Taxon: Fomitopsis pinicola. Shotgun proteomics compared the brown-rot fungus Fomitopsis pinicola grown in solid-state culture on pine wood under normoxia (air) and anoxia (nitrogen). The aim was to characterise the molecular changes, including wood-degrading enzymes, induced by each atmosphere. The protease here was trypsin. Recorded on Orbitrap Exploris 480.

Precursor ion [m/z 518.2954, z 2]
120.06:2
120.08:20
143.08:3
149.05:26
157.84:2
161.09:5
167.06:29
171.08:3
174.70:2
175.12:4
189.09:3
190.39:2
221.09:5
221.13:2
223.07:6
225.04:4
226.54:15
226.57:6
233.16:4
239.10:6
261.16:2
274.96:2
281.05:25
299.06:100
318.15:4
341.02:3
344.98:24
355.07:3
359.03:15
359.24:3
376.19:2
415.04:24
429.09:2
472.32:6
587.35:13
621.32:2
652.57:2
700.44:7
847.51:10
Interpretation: STFLDILAR, 99%
PTMs: none
Precursor mass error: +0.2 ppm
Cleavages seen: 6 of 8
Residues whose order the peaks leave open: S1-T2, L7-A8
Fragment assignments: {"175.12": "y1", "359.24": "y3", "472.32": "y4", "587.35": "y5", "700.44": "y6", "847.51": "y7", "189.09": "b2", "171.08": "b2-H2O", "318.15": "b3-H2O", "161.09": "a2", "120.08": "immonium F"}